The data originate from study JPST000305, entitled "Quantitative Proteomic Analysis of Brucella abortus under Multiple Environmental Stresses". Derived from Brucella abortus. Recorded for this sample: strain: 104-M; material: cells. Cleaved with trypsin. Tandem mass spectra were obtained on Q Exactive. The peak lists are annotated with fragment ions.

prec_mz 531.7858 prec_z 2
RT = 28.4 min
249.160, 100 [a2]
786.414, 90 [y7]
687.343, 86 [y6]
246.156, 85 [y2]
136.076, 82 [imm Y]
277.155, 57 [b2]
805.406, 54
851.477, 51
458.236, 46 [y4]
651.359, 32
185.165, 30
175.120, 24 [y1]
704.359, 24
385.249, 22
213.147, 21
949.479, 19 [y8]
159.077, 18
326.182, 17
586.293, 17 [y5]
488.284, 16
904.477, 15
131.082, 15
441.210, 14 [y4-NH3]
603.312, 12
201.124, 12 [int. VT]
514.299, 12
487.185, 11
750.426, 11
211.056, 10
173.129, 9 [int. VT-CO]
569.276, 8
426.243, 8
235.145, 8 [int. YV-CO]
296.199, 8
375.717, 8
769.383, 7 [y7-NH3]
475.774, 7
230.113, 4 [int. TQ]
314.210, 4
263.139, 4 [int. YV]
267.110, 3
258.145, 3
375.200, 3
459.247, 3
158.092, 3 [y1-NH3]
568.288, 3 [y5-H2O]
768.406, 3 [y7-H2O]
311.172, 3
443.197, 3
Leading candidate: LYVTQPDAR [confident]
Mods: none
Elemental formula: C47H75N13O15
Precursor mass error: +6.1 ppm
Share of listed intensity explained: 61%
Backbone bonds with an ion: 7 of 8
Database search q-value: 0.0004
From protein: 2-isopropylmalate synthase (leuA, Q57BV2)
Protein's organism: Brucella abortus
Residues the ladder does not order: P6-D7
Probable co-eluting peptide: SAVTTDLAER/2 at m/z 531.78, with b2 159.077, b3 258.145, y3 375.200, y4 488.284, y5 603.312, y6 704.359, y7 805.406, y8 904.477